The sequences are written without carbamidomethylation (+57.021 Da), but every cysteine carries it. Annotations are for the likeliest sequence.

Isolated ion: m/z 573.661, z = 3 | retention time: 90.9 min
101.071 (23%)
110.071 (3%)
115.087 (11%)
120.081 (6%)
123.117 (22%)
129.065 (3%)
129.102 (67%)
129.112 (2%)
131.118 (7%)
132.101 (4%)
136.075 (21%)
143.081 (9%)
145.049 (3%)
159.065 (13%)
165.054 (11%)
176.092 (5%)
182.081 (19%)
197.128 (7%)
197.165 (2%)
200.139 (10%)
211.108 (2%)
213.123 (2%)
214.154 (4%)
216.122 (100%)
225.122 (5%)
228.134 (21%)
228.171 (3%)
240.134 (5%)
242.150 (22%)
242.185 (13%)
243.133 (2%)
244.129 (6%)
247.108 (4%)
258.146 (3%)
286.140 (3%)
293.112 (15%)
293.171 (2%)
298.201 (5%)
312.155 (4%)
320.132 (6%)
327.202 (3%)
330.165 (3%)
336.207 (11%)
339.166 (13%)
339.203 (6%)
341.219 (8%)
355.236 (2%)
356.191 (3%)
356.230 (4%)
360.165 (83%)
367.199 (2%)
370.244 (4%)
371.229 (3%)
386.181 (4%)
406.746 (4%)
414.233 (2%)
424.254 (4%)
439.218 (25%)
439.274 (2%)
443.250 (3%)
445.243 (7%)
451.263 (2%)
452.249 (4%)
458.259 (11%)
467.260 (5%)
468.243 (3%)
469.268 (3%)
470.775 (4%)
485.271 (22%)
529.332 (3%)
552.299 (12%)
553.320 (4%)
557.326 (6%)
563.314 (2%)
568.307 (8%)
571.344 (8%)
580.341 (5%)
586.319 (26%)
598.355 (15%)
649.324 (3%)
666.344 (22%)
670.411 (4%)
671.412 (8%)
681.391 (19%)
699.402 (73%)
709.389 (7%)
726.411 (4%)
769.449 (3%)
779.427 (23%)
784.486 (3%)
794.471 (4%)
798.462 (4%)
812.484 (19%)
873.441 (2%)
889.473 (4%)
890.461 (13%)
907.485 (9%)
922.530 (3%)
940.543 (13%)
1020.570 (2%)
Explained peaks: y1 at 182.081 | y3 at 439.218 | y4 at 552.299 | y5 at 666.344 | y6 at 779.427 | y7 at 907.485 | y8 at 1020.570 | b2 at 143.081 | b3 at 242.150 | b4 at 370.244 | b5 at 485.271 | b6 at 586.319 | b7 at 699.402 | b8 at 812.484 | b8(2+) at 406.746 | b9 at 940.543 | b9(2+) at 470.775 | b14(2+) at 769.449 | y2-H2O at 293.112 | y3-H2O(2+) at 211.108 | y5-NH3 at 649.324 | y7-H2O at 889.473 | y7-NH3 at 890.461 | y7-H2O(2+) at 445.243 | b5-H2O at 467.260 | b5-NH3 at 468.243 | b6-H2O at 568.307 | b7-H2O at 681.391 | b8-H2O at 794.471 | b9-H2O at 922.530 | a2 at 115.087 | a3 at 214.154 | a8 at 784.486 | LN-CO internal at 200.139 | LN internal at 228.134 | VK internal at 228.171 | KE-H2O internal at 240.134 | LK internal at 242.185 | KD internal at 244.129 | KE internal at 258.146 | DTI-H2O internal at 312.155 | DTI internal at 330.165 | LNL internal at 341.219 | ILQ internal at 355.236 | QLN internal at 356.191 | NLK internal at 356.230 | LKE internal at 371.229 | AVKD internal at 414.233 | DTIL internal at 443.250 | KDTI internal at 458.259 | Q immonium at 101.071 | Y immonium at 136.075
Candidate: AAVKDTILQLNLKEY 0.99
PTMs: none | Elemental formula: C78H131N19O24 | Matched intensity: 53% | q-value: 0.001 | Precursor neutral mass: 1717.961 Da | Stretches of unproven order: K13-E14

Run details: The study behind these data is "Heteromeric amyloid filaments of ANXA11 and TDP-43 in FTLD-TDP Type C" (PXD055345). Species: Homo sapiens. The protease used was chymotrypsin. Instrument = Q Exactive Plus; fragmentation = HCD.